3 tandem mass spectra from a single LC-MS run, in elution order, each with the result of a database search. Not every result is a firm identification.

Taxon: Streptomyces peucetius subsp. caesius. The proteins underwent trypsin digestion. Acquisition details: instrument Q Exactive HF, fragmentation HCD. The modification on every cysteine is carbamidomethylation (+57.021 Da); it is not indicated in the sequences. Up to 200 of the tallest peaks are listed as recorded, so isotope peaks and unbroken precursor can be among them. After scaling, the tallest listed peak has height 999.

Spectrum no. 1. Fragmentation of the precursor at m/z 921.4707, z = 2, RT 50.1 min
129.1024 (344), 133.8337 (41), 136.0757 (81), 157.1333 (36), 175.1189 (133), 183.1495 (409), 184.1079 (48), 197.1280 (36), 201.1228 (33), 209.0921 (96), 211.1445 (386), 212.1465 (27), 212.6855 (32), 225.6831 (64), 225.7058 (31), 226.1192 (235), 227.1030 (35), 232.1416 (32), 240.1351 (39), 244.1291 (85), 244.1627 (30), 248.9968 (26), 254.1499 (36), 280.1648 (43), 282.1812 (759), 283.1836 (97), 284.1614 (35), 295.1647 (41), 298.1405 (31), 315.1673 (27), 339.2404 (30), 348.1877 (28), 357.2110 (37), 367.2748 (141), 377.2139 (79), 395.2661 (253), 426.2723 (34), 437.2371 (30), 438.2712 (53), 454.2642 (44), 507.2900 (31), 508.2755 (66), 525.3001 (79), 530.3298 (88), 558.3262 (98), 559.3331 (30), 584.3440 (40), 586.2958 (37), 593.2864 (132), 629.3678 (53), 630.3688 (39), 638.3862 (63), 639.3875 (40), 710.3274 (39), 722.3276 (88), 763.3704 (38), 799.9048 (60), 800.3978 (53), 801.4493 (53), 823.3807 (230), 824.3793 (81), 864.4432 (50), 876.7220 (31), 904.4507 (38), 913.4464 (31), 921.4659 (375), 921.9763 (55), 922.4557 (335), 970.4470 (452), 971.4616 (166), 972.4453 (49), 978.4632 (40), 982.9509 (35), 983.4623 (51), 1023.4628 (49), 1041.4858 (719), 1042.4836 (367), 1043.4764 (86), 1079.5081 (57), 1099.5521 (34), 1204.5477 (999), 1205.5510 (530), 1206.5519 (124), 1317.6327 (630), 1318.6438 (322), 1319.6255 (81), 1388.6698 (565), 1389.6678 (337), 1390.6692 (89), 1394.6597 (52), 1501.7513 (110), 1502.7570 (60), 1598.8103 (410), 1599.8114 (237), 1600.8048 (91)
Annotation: none made
Peptide call: not identified

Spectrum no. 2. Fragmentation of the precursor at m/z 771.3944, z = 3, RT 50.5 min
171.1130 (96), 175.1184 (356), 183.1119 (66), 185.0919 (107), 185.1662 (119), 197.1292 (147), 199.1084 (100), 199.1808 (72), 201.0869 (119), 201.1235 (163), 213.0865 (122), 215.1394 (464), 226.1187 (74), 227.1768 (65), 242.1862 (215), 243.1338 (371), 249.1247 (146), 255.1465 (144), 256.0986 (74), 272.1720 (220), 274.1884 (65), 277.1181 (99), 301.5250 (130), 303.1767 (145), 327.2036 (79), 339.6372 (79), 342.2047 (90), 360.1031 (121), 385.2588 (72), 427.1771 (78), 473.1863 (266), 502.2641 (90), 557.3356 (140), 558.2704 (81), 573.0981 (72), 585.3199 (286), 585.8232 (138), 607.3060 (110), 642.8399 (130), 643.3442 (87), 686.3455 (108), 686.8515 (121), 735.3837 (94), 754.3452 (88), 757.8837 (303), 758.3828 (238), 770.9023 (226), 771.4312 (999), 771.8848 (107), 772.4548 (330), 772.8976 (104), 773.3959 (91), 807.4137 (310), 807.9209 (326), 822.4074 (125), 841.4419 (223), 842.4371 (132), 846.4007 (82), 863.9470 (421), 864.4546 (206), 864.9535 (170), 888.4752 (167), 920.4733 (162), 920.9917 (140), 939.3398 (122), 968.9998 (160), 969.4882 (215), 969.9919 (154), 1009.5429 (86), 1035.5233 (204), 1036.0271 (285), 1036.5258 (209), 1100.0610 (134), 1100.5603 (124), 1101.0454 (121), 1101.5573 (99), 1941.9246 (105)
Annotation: y1 at 175.1184; y2 at 272.1720; y3 at 385.2588; y11 2+ at 585.3199; y12 2+ at 642.8399; y14 2+ at 757.8837; y15 2+ at 807.4137; y16 2+ at 863.9470; y19 2+ at 1035.5233; y20 2+ at 1100.0610; b2 at 243.1338; b4 at 473.1863; y2-NH3 at 255.1465; y18-H2O 2+ at 968.9998; y18-NH3 2+ at 969.4882; a2 at 215.1394; internal-VT-H2O at 183.1119; internal-IL-CO at 199.1808; internal-VT at 201.1235; internal-IL at 227.1768; internal-DIL at 342.2047; internal-EDD at 360.1031; y11 2+ isotope at 585.8232; y12 2+ isotope at 643.3442; y14 2+ isotope at 758.3828; y15 2+ isotope at 807.9209; y16 2+ isotope at 864.4546; y16 2+ 2nd isotope at 864.9535; y18-NH3 2+ isotope at 969.9919; y19 2+ isotope at 1036.0271; y19 2+ 2nd isotope at 1036.5258; y20 2+ isotope at 1100.5603
Peptide call: IEDDILVTEDGN(deam)RNLSAALPR
Estimated confidence: tentative
Not ruled out: IEDDILVTEDGNRN(deam)LSAALPR - tentative
These differ only in where the modification sits.

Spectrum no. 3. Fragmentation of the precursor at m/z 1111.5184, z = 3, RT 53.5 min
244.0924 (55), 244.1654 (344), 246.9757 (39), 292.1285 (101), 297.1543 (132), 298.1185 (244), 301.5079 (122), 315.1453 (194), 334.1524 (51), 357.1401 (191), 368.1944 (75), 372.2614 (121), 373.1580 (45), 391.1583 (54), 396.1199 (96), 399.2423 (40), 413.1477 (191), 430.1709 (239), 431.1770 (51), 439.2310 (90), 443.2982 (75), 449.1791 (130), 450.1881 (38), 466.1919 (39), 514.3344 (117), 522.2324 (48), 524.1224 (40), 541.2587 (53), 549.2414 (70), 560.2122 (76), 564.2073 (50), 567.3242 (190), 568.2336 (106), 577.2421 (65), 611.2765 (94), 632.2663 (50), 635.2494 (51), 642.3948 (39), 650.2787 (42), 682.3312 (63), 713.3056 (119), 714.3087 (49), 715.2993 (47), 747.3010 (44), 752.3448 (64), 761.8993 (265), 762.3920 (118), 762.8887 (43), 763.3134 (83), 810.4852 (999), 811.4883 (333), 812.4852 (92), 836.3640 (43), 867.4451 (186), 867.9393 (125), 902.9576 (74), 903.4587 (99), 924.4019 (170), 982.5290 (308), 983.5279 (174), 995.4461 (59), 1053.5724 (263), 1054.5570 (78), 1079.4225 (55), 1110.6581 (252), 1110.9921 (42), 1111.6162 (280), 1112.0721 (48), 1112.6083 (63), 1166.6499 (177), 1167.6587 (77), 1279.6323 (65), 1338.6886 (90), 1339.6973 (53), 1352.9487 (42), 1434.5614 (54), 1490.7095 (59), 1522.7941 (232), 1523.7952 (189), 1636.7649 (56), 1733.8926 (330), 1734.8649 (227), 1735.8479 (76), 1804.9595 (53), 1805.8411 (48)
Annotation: y2 at 244.1654; y3 at 372.2614; y4 at 443.2982; y5 at 514.3344; y6 at 642.3948; y8 at 810.4852; y10 at 982.5290; y11 at 1053.5724; y12 at 1166.6499; y14 at 1338.6886; y16 at 1522.7941; y16 2+ at 761.8993; y18 at 1733.8926; y18 2+ at 867.4451; y19 2+ at 902.9576; b2 at 315.1453; b3 at 430.1709; b4 at 577.2421; b5 at 763.3134; b2-NH3 at 298.1185; b3-NH3 at 413.1477; b4-NH3 at 560.2122; internal-QD at 244.0924; internal-YQ at 292.1285; internal-QAP at 297.1543; internal-FW at 334.1524; internal-PSGD at 357.1401; internal-PAQA at 368.1944; internal-QDF at 391.1583; internal-PAQAA at 439.2310; internal-DFW at 449.1791; internal-PSGDLA at 541.2587; internal-DFWD at 564.2073; internal-PAQAAK at 567.3242; internal-PNPSGD at 568.2336; b3 isotope at 431.1770; y8 isotope at 811.4883; y8 2nd isotope at 812.4852; y18 2+ isotope at 867.9393; y19 2+ isotope at 903.4587; y10 isotope at 983.5279; y12 isotope at 1167.6587; y14 isotope at 1339.6973; y16 isotope at 1523.7952
Peptide call: WQDFWDAEGTYQAPNPSGDLAGDPAQAAKPK with an M+1 precursor
Estimated confidence: confident
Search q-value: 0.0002